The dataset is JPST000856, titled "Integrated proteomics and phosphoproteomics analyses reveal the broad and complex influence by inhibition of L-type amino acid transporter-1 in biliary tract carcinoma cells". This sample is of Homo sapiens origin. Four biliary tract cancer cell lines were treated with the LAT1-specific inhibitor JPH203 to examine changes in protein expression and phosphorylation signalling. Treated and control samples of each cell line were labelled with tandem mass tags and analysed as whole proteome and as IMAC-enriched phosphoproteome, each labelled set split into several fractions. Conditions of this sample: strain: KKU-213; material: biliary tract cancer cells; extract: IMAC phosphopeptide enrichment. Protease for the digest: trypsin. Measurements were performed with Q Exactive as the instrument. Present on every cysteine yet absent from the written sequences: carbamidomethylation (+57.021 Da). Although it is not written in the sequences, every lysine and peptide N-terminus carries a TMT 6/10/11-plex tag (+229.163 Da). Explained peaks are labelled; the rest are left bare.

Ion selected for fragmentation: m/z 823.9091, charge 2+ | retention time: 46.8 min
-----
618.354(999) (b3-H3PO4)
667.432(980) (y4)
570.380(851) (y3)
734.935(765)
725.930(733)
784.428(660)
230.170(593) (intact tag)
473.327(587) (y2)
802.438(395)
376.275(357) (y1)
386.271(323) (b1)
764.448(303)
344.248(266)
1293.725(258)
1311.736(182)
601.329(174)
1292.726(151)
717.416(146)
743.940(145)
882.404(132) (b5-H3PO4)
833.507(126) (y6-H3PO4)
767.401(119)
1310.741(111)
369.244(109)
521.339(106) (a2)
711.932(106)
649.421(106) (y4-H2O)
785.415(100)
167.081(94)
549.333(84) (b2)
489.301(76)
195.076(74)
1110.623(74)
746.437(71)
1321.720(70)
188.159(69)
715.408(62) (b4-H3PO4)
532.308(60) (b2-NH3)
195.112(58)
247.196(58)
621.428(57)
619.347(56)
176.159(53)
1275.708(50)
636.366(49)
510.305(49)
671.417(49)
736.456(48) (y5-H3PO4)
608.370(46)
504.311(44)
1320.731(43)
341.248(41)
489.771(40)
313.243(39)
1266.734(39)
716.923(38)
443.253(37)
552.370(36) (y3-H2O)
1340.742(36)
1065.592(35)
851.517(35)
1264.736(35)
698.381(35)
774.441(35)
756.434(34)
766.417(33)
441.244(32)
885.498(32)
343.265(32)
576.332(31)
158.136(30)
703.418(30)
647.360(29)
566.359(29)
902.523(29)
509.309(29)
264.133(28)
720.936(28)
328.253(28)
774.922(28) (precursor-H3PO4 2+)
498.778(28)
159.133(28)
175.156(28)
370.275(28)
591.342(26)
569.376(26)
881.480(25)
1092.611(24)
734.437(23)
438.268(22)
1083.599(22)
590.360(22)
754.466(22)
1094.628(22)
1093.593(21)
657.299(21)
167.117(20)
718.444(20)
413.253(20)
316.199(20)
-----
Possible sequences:
1. RYS[Phospho]PS[Phospho]PPPK - very strong
Elemental formula: C63[13C]8H115N15[15N]2O23P2
Theoretical neutral mass: 1645.8036 Da
Intensity explained: 43%
Protein match: Serine/arginine repetitive matrix protein 1 (SRRM1, Q8IYB3)
Location: 603-611
Species: Homo sapiens
Precursor neutral mass: 1645.804 Da
Order not shown by the fragments: S3-S5